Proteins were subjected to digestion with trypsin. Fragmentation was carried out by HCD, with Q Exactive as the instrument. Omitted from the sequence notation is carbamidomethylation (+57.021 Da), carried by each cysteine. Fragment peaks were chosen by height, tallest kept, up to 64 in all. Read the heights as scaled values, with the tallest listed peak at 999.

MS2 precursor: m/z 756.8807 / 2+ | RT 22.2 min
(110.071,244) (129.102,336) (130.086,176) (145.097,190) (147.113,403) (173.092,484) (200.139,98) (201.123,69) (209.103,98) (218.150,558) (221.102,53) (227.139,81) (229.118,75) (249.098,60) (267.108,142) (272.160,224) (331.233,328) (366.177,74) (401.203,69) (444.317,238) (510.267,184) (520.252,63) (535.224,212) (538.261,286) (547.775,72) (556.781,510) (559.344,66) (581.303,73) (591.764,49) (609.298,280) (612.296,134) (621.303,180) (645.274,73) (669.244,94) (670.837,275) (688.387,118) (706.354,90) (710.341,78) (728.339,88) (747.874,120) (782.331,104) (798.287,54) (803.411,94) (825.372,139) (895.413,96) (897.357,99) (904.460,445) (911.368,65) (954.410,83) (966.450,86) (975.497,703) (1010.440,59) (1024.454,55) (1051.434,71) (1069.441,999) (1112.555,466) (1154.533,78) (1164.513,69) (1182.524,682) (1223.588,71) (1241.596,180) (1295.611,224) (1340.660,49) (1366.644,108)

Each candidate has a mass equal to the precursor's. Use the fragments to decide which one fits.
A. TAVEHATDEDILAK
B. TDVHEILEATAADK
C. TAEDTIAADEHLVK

Answer: A
Series b and y, matched ions: 30 for A, 3 for B and 6 for C.

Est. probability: 99%
What each peak is:
110.071 → imm H
129.102 → y1-18
130.086 → y1-17
145.097 → a2
147.113 → y1
173.092 → b2
200.139 → y2-18
201.123 → y2-17
209.103 → int(HA)
218.150 → y2
229.118 → int(VE)
249.098 → int(EH-18)
267.108 → int(EH)
272.160 → b3
331.233 → y3
366.177 → int(VEH)
401.203 → b4
444.317 → y4
510.267 → a5
520.252 → b5-18
535.224 → b10(2+)
538.261 → b5
547.775 → y10-18(2+)
556.781 → y10(2+)
559.344 → y5
581.303 → a6
591.764 → b11(2+)
609.298 → b6
612.296 → y11-18(2+)
621.303 → y11(2+)
670.837 → y12(2+)
688.387 → y6
706.354 → y13(2+)
710.341 → b7
747.874 → prec-18(2+)
803.411 → y7
825.372 → b8
904.460 → y8
954.410 → b9
975.497 → y9
1051.434 → b10-18
1069.441 → b10
1112.555 → y10
1154.533 → a11
1164.513 → b11-18
1182.524 → b11
1223.588 → y11-18
1241.596 → y11
1295.611 → b12
1340.660 → y12
1366.644 → b13